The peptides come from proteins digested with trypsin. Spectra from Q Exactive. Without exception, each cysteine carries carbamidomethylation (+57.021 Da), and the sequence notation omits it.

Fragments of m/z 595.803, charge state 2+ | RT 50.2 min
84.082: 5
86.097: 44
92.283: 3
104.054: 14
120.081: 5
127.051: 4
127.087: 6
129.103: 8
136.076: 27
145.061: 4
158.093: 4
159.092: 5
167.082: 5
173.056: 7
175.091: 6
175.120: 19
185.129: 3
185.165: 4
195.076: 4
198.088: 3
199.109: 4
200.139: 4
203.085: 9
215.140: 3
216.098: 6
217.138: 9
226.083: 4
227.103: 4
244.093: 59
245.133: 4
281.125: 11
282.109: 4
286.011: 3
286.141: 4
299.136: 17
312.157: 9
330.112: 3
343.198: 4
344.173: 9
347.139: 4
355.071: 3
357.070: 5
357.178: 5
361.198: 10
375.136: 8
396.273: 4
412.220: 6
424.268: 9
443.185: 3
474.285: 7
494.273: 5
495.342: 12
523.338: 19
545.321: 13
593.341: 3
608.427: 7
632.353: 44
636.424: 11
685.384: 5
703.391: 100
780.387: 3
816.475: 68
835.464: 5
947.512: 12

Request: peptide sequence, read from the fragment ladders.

The uncharged mass of the precursor at m/z 595.803 (2+) is 1189.591 Da.

y ladder as read from the C-terminus, with water plus a proton (19.018) as the base:
y1 175.120: +156.102 = R
y2 361.198: +186.078 = W
y3 474.285: +113.087 = L/I
y4 545.321: +71.036 = A
y5 632.353: +87.032 = S
y6 703.391: +71.038 = A
y7 816.475: +113.084 = L/I
y8 947.512: +131.037 = M
MH+ - last y ion: 243.09 = tentatively D + Q, or E + N, or G + W, order unknown

Start at 1.007 (a proton) and follow the b series from the N-terminus:
b2 173.056: +172.049 = tentatively D + G, order unknown
b3 244.093: +71.037 = A
b4 375.136: +131.043 = M

Reading, N- to C-terminus: (172.049 Da)AMLASALWR (unresolved stretches are given as masses). Each L may be isoleucine.

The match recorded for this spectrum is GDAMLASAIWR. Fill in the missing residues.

The gap of 172.049 is GD, calculated 172.048.
The whole peptide comes to 1189.591 Da, against 1189.591 measured.

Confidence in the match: firm
Annotated peaks: y1 = 175.120 | y2 = 361.198 | y3 = 474.285 | y4 = 545.321 | y5 = 632.353 | y6 = 703.391 | y7 = 816.475 | y8 = 947.512 | b2 = 173.056 | b3 = 244.093 | b4 = 375.136 | y1-NH3 = 158.093 | y2-NH3 = 344.173 | y6-H2O = 685.384 | b3-H2O = 226.083 | a2 = 145.061 | a3 = 216.098 | a4 = 347.139 | int(AM-CO) = 175.091 | int(LA) = 185.129 | int(AM) = 203.085 | int(ML-CO) = 217.138 | int(ML) = 245.133 | int(LASA) = 343.198 | imm(L/I) = 86.097 | imm(M) = 104.054 | imm(W) = 159.092